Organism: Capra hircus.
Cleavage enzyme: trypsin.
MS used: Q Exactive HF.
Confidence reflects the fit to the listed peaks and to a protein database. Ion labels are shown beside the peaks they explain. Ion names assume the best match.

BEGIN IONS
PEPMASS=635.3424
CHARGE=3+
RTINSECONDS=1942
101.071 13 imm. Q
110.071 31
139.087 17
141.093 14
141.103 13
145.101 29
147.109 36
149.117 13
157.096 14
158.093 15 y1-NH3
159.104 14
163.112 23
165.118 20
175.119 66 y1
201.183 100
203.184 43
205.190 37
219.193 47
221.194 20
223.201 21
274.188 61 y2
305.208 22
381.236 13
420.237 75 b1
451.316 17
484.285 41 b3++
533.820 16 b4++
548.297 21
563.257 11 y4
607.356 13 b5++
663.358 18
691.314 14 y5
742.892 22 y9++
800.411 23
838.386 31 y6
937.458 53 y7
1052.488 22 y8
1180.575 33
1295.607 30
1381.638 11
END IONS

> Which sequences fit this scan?
- (itraq8)-N(deam)K(itraq8)DVFQC(cam)EVR: secure

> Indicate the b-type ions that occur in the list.
b1, b3, b4 and b5.

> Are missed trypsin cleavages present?
Yes: after K2 (1 in all).

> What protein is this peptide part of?
Serpin domain-containing protein (A0A8C2QT27), residues 130 to 139 (other genes whose proteins hold it: 2).